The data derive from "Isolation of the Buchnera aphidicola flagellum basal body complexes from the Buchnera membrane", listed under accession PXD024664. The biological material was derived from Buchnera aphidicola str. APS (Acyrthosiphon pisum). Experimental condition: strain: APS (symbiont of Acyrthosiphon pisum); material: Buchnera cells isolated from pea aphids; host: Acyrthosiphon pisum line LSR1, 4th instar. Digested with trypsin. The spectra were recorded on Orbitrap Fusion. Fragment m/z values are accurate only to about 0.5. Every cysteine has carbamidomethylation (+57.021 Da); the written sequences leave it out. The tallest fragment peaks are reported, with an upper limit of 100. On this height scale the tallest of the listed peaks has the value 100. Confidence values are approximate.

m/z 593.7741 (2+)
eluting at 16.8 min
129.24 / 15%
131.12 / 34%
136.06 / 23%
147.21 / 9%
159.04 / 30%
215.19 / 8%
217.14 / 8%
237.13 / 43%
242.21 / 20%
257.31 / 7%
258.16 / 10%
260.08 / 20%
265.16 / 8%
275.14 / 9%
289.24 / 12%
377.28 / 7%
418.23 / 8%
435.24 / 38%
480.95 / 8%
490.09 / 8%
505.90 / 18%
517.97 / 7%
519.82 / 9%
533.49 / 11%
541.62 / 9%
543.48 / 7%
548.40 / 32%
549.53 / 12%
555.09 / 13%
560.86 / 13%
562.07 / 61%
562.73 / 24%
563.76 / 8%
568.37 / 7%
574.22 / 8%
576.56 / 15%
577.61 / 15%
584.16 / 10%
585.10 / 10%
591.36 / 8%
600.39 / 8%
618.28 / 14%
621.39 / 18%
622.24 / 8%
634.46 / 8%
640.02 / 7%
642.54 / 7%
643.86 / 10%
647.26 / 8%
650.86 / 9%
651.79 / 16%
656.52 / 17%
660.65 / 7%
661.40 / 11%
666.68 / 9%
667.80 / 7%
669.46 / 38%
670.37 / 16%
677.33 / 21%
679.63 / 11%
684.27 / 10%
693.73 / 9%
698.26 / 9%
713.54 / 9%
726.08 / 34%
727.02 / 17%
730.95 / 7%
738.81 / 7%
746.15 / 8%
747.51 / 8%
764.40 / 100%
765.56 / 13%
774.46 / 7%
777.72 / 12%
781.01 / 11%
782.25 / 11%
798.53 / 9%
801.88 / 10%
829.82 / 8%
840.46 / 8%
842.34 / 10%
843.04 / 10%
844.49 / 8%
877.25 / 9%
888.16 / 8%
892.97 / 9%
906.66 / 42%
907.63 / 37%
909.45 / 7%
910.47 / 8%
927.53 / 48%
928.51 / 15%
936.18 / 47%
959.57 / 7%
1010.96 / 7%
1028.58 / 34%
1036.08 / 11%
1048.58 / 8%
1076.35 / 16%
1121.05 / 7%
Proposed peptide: SATYSEICQK - 99%
Elemental formula: C49H79N13O19S | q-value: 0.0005 | From protein: Glyceraldehyde-3-phosphate dehydrogenase (gapA, P57384) | Location: 250-259 | Residues the ladder does not order: S1-A2
Annotation:
* 129.24 = y1-18
* 131.12 = a2
* 136.06 = immonium Y
* 147.21 = y1
* 159.04 = b2
* 242.21 = b3-18
* 257.31 = y2-18
* 258.16 = y2-17
* 260.08 = b3
* 275.14 = y2
* 418.23 = y3-17
* 435.24 = y3
* 548.40 = y4
* 549.53 = y4 isotope
* 677.33 = y5
* 747.51 = y6-17
* 764.40 = y6
* 765.56 = y6 isotope
* 909.45 = y7-18
* 910.47 = y7-17
* 927.53 = y7
* 928.51 = y7 isotope
* 1028.58 = y8